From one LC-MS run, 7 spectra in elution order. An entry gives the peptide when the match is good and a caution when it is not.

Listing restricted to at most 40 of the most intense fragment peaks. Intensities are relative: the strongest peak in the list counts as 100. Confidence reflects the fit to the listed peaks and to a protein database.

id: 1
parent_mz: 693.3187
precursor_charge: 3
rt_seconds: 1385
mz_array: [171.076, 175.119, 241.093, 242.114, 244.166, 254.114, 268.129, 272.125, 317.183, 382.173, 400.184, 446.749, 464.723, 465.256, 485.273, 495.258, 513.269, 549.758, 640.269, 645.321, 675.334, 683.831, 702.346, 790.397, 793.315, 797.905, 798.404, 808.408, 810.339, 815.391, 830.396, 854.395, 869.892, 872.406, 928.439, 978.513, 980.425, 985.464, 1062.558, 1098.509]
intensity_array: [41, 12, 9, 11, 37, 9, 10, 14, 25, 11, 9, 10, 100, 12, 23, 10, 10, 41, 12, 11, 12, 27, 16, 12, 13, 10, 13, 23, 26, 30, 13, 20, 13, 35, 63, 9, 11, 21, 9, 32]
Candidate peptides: {"GLP[Oxidation]GPP[Oxidation]GSNGNP[Oxidation]GP[Oxidation]P[Oxidation]GPSGSP[Oxidation]GK": "30%"}
Explained peaks:
- 171.076: int(P[Oxidation]G)
- 242.114: int(GPS)
- 268.129: int(P[Oxidation]GP)
- 317.183: y3
- 464.723: y10^2
- 549.758: y12^2
- 645.321: y7
- 702.346: y8
- 815.391: y9
- 928.439: y10
- 985.464: y11
- 1098.509: y12

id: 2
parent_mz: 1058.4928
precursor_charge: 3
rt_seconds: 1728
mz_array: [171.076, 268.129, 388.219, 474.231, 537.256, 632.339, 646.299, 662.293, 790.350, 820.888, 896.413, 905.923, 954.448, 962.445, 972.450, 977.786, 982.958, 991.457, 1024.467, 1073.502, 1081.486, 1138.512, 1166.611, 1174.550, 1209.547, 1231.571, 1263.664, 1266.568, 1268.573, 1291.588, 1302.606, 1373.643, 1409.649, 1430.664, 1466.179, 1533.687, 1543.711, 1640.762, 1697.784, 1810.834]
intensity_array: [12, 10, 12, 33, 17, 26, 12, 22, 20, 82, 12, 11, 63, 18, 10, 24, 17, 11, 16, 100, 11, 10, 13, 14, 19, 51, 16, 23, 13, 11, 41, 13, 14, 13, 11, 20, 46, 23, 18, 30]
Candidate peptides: {"GGAGP[Oxidation]P[Oxidation]GP[Oxidation]EGGKGAAGPP[Oxidation]GPP[Oxidation]GAAGTP[Oxidation]GLQGMP[Oxidation]GER": "40%"}
Explained peaks:
- 171.076: int(GP[Oxidation])
- 268.129: int(GPP[Oxidation])
- 474.231: y4
- 537.256: y10^2
- 662.293: y6
- 790.350: y7
- 820.888: y17^2
- 905.923: y19^2
- 954.448: y20^2
- 982.958: y21^2
- 991.457: b25-18^2
- 1073.502: y10
- 1138.512: b14
- 1174.550: y11
- 1209.547: b15
- 1231.571: y12
- 1266.568: b16
- 1302.606: y13
- 1373.643: y14
- 1409.649: y31^2
- 1430.664: y15
- 1466.179: y32^2
- 1533.687: b19
- 1543.711: y16
- 1640.762: y17
- 1697.784: y18
- 1810.834: y19

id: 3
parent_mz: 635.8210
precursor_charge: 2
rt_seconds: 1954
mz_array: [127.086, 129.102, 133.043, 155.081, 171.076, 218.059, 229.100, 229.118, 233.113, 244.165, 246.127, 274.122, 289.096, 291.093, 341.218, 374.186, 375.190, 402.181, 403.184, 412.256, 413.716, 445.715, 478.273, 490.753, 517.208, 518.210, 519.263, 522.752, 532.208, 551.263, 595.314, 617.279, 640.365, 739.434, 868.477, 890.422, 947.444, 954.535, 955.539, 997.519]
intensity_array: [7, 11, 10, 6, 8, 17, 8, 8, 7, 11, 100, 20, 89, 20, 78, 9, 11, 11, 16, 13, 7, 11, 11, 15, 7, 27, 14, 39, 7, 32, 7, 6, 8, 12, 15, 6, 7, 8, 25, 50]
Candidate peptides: {"C[Carbamidomethyl]IEEVEVAPPK": "99%"}
Explained peaks:
- 129.102: y1-18
- 133.043: a1
- 229.118: int(EV)
- 244.165: y2
- 246.127: a2
- 274.122: b2
- 341.218: y3
- 412.256: y4
- 490.753: y9-17^2
- 532.208: b4
- 640.365: y6
- 739.434: y7
- 868.477: y8
- 997.519: y9

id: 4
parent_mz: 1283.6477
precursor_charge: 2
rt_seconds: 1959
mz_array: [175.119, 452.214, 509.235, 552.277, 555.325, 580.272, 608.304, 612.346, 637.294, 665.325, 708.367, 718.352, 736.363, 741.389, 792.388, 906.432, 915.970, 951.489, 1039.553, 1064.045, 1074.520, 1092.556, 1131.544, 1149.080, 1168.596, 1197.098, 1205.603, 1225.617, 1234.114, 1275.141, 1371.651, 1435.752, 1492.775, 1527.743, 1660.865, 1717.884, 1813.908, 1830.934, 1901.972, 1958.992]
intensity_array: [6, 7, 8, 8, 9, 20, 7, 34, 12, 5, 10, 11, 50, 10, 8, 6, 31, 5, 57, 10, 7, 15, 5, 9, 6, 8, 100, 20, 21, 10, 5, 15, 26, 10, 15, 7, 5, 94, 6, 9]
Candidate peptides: {"VGP[Oxidation]P[Oxidation]GPAGAP[Oxidation]GPAGPLGEP[Oxidation]GKEGPP[Oxidation]GLR": "70%"}
Explained peaks:
- 175.119: y1
- 452.214: int(P[Oxidation]P[Oxidation]GPA)
- 509.235: int(P[Oxidation]P[Oxidation]GPAG)
- 555.325: y5
- 608.304: b7
- 612.346: y6
- 665.325: b8
- 708.367: a9
- 718.352: b9-18
- 736.363: b9
- 741.389: y7
- 906.432: b11
- 915.970: y19^2
- 951.489: y20^2
- 1039.553: y10
- 1064.045: y23^2
- 1074.520: b13
- 1092.556: y24^2
- 1131.544: b14
- 1149.080: y25^2
- 1168.596: y11
- 1197.098: y26-17^2
- 1205.603: y26^2
- 1225.617: y12
- 1234.114: y27^2
- 1275.141: precursor-17^2
- 1435.752: y14
- 1492.775: y15
- 1527.743: b18
- 1660.865: y17
- 1717.884: y18
- 1813.908: y19-17
- 1830.934: y19
- 1901.972: y20
- 1958.992: y21

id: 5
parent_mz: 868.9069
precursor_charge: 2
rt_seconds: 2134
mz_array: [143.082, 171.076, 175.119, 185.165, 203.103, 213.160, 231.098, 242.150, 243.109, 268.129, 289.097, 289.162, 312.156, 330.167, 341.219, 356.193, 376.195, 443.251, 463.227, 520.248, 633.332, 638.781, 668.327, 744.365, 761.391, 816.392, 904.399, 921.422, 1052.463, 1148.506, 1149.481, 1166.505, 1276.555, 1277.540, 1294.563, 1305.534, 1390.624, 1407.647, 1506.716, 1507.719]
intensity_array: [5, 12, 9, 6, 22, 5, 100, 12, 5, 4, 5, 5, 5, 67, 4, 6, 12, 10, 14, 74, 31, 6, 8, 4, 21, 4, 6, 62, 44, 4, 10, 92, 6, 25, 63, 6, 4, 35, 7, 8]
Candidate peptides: {"TEVLQNMC[Carbamidomethyl]QIGSSNR": "99%"}
Explained peaks:
- 175.119: y1
- 185.165: int(VL-28)
- 203.103: a2
- 213.160: int(VL)
- 231.098: b2
- 242.150: int(LQ)
- 243.109: int(QN)
- 289.097: int(C[Carbamidomethyl]Q)
- 289.162: y2
- 312.156: b3-18
- 330.167: b3
- 341.219: int(VLQ)
- 356.193: int(LQN)
- 376.195: y3
- 443.251: b4
- 463.227: y4
- 520.248: y5
- 633.332: y6
- 638.781: y11-18^2
- 668.327: b6-17
- 744.365: y7-17
- 761.391: y7
- 816.392: b7
- 904.399: y8-17
- 921.422: y8
- 1052.463: y9
- 1148.506: y10-18
- 1149.481: y10-17
- 1166.505: y10
- 1276.555: y11-18
- 1277.540: y11-17
- 1294.563: y11
- 1390.624: y12-17
- 1407.647: y12
- 1506.716: y13
- 1507.719: y13+i

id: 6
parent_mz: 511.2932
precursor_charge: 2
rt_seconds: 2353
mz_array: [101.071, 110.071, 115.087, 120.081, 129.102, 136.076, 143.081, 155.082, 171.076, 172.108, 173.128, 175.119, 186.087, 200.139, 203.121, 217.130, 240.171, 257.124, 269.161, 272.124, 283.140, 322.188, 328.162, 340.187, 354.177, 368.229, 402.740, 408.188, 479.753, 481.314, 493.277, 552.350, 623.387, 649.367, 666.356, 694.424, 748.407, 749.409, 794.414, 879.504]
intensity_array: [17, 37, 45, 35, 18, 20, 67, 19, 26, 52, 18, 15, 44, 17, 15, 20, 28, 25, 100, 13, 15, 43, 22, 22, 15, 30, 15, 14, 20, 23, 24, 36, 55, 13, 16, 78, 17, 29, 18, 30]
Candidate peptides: {"AAGQAAALVHI": "99%"}
Explained peaks:
- 101.071: imm(Q)
- 110.071: imm(H)
- 115.087: a2
- 143.081: b2
- 172.108: a3
- 186.087: int(GQ)
- 257.124: int(AGQ)
- 269.161: y2
- 328.162: b4
- 368.229: y3
- 481.314: y4
- 552.350: y5
- 623.387: y6
- 694.424: y7
- 879.504: y9

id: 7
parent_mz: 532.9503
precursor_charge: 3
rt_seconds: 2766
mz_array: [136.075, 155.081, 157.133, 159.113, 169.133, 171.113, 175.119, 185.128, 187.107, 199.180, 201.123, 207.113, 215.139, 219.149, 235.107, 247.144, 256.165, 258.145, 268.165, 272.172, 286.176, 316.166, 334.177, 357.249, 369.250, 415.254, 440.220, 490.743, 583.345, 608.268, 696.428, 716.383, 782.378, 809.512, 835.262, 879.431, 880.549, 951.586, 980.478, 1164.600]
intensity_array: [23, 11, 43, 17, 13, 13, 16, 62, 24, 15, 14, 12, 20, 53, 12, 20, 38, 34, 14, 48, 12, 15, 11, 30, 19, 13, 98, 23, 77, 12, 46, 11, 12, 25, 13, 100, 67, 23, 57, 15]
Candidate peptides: {"VFSVAITPDH[Oxidation]LEPR": "35%", "VFSVAITP[Oxidation]DHLEPR": "35%", "VFSVAITPDHLEP[Oxidation]R": "5%"}
Explained peaks, taking the likeliest candidate:
- 175.119: y1
- 219.149: a2
- 247.144: b2
- 258.145: int(SVA)
- 268.165: int(AIT-18)
- 272.172: y2
- 286.176: int(AIT)
- 316.166: b3-18
- 334.177: b3
- 440.220: y7^2
- 490.743: y8^2
- 608.268: int(PDH[Oxidation]LE)
- 782.378: y6
- 879.431: y7
- 980.478: y8
- 1164.600: y10

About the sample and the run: The sample under study is from Homo sapiens. The study characterizes the extracellular matrix of primary liver cancers (hepatocellular carcinoma and cholangiocarcinoma) by decellularizing tumor and adjacent liver tissue and profiling the matrix proteome, alongside mechanical testing. Tumor and adjacent non-tumor matrix scaffolds from patients were analyzed by label-free proteomics, some with repeat injections. Decellularized ECM scaffolds homogenized, reduced (DTT), alkylated (CAA), deglycosylated (PNGase F), trypsin digested in SDC, C18 stage-tip desalted; nanoLC-MS/MS on ReproSil C18, 90 min gradient, Orbitrap Fusion Lumos, positive mode, DDA with HCD. Digestion of the proteins employed trypsin. The measurements used Orbitrap Fusion Lumos as the mass spectrometer and HCD for fragmentation.